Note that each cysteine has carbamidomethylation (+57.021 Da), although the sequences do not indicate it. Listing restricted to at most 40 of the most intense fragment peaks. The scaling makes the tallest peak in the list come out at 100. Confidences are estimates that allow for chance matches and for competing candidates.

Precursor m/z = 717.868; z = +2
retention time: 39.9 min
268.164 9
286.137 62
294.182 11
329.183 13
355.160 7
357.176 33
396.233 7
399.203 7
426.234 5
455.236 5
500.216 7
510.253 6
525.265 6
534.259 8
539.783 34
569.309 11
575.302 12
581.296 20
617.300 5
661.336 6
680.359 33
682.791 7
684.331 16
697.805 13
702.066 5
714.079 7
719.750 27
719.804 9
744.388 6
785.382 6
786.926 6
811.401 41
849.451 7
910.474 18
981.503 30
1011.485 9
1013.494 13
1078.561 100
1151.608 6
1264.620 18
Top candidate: AVDAPAVMVADTFK
Posterior probability: 0.99
Calculated monoisotopic mass: 1433.7225 Da
Bond coverage: 10 of 13
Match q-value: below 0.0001
Organism: Caulobacter vibrioides
Neutral mass: 1433.721 Da
Order not fixed by the main ion series: A1-V2, D11-T12, F13-K14
What each peak is:
268.164 9 (internal PAV)
286.137 62 (b3+)
294.182 11 (y2+)
329.183 13 (a4+)
355.160 7 (internal DAPA)
357.176 33 (b4+)
396.233 7 (none)
399.203 7 (internal PAVM)
426.234 5 (none)
455.236 5 (none)
500.216 7 (none)
510.253 6 (y4+)
525.265 6 (b6+)
534.259 8 (none)
539.783 34 (y10++)
569.309 11 (internal PAVMVA)
575.302 12 (y11++)
581.296 20 (y5+)
617.300 5 (none)
661.336 6 (none)
680.359 33 (y6+)
682.791 7 (none)
684.331 16 (none)
697.805 13 (none)
702.066 5 (none)
714.079 7 (none)
719.750 27 (none)
719.804 9 (none)
744.388 6 (none)
785.382 6 (none)
786.926 6 (none)
811.401 41 (y7+)
849.451 7 (none)
910.474 18 (y8+)
981.503 30 (y9+)
1011.485 9 (none)
1013.494 13 (none)
1078.561 100 (y10+)
1151.608 6 (none)
1264.620 18 (y12+)

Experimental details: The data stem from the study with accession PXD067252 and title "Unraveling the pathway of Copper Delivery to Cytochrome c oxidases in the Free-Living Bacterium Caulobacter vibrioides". Sample origin: Caulobacter vibrioides NA1000. Experimental condition: strain: NA1000; material: whole cells. Cleavage enzyme: trypsin. The experiment used timsTOF Pro as its mass spectrometer.